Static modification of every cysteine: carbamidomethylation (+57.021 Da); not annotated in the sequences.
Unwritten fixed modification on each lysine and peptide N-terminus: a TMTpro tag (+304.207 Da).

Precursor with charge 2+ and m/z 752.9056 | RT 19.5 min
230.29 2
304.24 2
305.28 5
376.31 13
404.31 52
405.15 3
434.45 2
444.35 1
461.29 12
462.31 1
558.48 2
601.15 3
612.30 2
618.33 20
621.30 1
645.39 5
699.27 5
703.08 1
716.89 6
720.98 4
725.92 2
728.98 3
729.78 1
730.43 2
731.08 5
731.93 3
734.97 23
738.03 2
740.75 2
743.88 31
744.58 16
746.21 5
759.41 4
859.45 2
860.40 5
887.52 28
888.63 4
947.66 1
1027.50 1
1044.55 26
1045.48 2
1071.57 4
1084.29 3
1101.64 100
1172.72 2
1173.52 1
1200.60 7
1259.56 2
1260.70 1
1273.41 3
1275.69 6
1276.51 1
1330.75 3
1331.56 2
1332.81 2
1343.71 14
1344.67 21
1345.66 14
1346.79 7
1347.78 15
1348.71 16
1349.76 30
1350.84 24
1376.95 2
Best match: VGPSNQPSTSAR (firm, 99%)
Monoisotopic mass: 1503.7966 Da
Error: +0.0 ppm
Bond coverage: 8 of 11
Organism: Homo sapiens
Labelled peaks:
| m/z | ion |
|---|---|
| 376.31 | a1 |
| 404.31 | b1 |
| 405.15 | b1 iso1 |
| 461.29 | b2 |
| 462.31 | b2 iso1 |
| 618.33 | y6 |
| 645.39 | b4 |
| 743.88 | prec-18^2+ |
| 759.41 | b5 |
| 859.45 | a6 |
| 860.40 | y8 |
| 887.52 | b6 |
| 888.63 | b6 iso1 |
| 1044.55 | y10 |
| 1045.48 | y10 iso1 |
| 1071.57 | b8 |
| 1101.64 | y11 |
| 1172.72 | b9 |
| 1330.75 | b11 |
| 1331.56 | b11 iso1 |

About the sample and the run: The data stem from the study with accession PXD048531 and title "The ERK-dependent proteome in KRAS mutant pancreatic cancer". Organism of origin: Homo sapiens. Recorded for this sample: material: cultured cells; health: pancreatic ductal adenocarcinoma (KRAS mutant); extract: total peptides (global proteome); multiplexed conditions: SCH772984 1 uM vs vehicle (DMSO), 1 h and 24 h; fraction: 16. Protease: trypsin. Tandem mass spectra were obtained on Orbitrap Fusion Lumos by means of CID fragmentation. MS2 resolution: low (0.5 m/z tolerance).